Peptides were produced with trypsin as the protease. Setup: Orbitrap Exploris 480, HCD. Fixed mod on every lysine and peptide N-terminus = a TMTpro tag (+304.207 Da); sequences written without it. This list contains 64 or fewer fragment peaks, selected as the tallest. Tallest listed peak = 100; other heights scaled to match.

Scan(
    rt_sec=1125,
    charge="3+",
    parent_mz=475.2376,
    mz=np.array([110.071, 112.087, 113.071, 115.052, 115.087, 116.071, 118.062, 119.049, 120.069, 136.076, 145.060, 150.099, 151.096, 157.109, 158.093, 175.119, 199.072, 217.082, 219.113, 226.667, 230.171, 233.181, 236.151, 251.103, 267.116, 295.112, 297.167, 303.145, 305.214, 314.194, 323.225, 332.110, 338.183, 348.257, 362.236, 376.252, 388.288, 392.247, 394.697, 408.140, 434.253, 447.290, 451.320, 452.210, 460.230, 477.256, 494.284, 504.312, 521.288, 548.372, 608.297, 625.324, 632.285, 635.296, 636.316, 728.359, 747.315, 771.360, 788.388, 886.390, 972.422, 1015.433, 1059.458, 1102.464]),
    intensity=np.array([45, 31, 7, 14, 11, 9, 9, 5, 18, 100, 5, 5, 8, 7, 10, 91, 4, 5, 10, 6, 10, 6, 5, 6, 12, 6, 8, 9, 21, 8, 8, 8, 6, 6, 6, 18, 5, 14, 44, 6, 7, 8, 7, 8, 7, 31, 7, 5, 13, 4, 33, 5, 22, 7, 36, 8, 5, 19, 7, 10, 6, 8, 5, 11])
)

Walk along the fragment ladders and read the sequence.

Precursor at m/z 475.2376 and 3+, hence neutral mass 1422.691 Da.

y series, C-terminal residue first, counted from water plus a proton (19.018):
y1 175.119: +156.101 = R
y3 494.284: +319.165 = maybe R + Y; order not shown
y4 625.324: +131.040 = M
y5 788.388: +163.064 = Y
MH+ exceeds the last y ion by 635.31, corresponding to an unassigned stretch

Reading from the N-terminal end, the b series starts at a proton (1.007):
b1 392.247: +391.240 = S with the terminal +304.21
b2 521.288: +129.041 = E
b3 636.316: +115.028 = D

The steps fix SEDYM(319.165 Da)R, where a mass stands for residues that they leave open.

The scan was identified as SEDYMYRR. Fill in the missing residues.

319.165 = YR (calculated 319.164)
The whole peptide comes to 1422.689 Da, against 1422.691 measured.

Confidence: almost certain, 99%
Ion assignments: imm. R-NH3 at 112.087, imm. Y at 136.076, y1-H2O at 157.109, y1-NH3 at 158.093, y1 at 175.119, internal YM-CO at 267.116, internal YM at 295.112, tag ion at 305.214, y2-NH3 at 314.194, b1 at 392.247, y5++ at 394.697, internal EDY at 408.140, y6++ at 452.210, y3-NH3 at 477.256, y3 at 494.284, b2 at 521.288, y4-NH3 at 608.297, y4 at 625.324, b3 at 636.316, y5-NH3 at 771.360, y5 at 788.388, y6-NH3 at 886.390, y7-NH3 at 1015.433